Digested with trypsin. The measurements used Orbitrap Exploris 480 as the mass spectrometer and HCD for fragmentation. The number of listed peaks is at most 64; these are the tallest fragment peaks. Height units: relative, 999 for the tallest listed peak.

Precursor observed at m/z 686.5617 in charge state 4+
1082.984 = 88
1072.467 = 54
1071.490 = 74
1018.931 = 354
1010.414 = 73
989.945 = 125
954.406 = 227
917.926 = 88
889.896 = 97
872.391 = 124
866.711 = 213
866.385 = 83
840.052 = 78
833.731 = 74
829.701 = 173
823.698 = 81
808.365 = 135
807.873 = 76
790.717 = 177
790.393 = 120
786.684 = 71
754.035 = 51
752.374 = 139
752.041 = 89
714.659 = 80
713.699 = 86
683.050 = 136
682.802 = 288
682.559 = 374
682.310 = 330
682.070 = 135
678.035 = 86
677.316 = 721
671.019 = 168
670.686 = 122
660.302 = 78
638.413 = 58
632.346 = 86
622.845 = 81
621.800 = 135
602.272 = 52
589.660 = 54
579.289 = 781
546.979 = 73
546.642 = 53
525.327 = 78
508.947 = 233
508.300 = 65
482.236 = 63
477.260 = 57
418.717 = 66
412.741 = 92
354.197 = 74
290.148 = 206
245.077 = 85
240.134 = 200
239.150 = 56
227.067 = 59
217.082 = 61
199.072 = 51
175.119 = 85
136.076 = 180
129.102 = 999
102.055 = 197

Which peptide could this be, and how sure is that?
{"KQESEYGSGYGGRSEYEEKPSYGR": 0.99}

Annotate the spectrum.
102.055 [imm E]; 136.076 [imm Y]; 175.119 [y1]; 199.072 [internal ES-18]; 217.082 [internal ES]; 239.150 [b2-18]; 240.134 [b2-17]; 290.148 [y5^2]; 354.197 [y6^2]; 418.717 [y7^2]; 482.236 [y4]; 579.289 [y5]; 602.272 [b5]; 660.302 [y18^3]; 682.070 [parent-18^4]; 682.310 [parent-17^4]; 682.559 [parent-17^4 isotope]; 714.659 [y19^3]; 786.684 [y21^3]; 807.873 [y14^2]; 808.365 [b15^2]; 829.701 [y22^3]; 872.391 [y23^3]; 889.896 [b16^2]; 917.926 [y16^2]; 954.406 [b17^2]; 989.945 [y18^2]; 1010.414 [b18-17^2]; 1018.931 [b18^2]; 1071.490 [y19^2]; 1082.984 [b19^2]

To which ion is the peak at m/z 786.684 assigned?
The peak at m/z 786.684 belongs to y21^3, i.e. the last 21 residues (SEYGSGYGGRSEYEEKPSYGR), charge 3+.

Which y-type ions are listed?
y1, y4, y5, y6, y7, y14, y16, y18, y19, y21, y22 and y23.